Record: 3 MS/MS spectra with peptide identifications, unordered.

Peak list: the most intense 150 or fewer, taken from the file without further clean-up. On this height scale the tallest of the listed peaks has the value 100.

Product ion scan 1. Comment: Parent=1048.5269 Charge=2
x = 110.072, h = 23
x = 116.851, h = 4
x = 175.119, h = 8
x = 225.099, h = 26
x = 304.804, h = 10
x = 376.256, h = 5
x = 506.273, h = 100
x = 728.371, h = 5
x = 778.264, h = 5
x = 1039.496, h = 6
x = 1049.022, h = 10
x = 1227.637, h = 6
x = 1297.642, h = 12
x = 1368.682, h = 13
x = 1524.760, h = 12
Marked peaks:
110.072,imm(H)
175.119,y1
225.099,b2
506.273,y4
728.371,b7
1227.637,b12
1297.642,y11
1368.682,y12
1524.760,y14
Potential peptides:
  HSSFLGVASELVTFDPAYR (prob. 90%)

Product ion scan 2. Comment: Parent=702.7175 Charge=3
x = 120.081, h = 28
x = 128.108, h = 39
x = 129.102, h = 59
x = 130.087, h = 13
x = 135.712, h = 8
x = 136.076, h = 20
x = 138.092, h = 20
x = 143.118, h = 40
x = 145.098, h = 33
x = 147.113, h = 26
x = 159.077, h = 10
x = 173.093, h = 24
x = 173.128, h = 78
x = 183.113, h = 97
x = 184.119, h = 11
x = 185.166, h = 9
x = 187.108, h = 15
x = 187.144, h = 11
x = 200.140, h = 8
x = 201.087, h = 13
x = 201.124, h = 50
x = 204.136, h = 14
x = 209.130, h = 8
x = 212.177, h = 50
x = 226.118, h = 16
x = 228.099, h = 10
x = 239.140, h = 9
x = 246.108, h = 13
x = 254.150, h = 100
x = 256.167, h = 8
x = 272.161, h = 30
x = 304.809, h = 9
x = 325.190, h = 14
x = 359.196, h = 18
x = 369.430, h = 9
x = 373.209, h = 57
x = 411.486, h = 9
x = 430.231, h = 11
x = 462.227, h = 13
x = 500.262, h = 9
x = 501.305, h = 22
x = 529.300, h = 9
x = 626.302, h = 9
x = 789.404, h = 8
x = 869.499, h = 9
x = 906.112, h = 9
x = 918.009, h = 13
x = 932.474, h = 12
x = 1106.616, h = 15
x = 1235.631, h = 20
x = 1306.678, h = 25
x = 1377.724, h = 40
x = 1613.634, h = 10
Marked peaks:
129.102,y1-H2O
130.087,y1-NH3
136.076,imm(Y)
145.098,TA-CO internal
147.113,y1
159.077,SA internal
173.093,TA internal
173.128,a2
183.113,b2-H2O
187.108,y3^2
201.087,AE internal
201.124,b2
228.099,SSA-H2O internal
246.108,SSA internal
254.150,b3-H2O
256.167,ALA internal
272.161,b3
359.196,TAVS internal
373.209,y3
501.305,y4
1106.616,y9
1306.678,y11
1377.724,y12
Potential peptides:
  VTAVSSALAAETYDLIKPEK (prob. 90%)

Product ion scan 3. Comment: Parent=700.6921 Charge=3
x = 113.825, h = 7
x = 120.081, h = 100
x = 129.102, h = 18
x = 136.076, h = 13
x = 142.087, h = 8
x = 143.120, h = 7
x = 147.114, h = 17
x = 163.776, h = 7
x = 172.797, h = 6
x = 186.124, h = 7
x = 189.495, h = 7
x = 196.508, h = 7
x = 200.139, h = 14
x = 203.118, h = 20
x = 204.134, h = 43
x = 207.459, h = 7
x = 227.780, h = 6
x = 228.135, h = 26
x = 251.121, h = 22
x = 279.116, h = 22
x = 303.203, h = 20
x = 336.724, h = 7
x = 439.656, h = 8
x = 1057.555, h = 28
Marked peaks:
120.081,imm(F)
129.102,y1-H2O
136.076,imm(Y)
147.114,y1
186.124,y2-H2O
200.139,a3
204.134,y2
228.135,b3
251.121,FM-CO internal
279.116,FM internal
303.203,y3
1057.555,y9
Potential peptides:
  GGIFMFYNIHDELLFVGK (prob. 90%)

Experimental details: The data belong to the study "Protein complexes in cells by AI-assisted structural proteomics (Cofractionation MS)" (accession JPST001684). The sample was prepared from Bacillus subtilis subsp. subtilis str. 168. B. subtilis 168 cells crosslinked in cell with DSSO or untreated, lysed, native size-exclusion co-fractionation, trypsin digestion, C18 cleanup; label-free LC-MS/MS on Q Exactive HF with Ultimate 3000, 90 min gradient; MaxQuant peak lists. Recorded for this sample: strain: 168. The protease here was trypsin.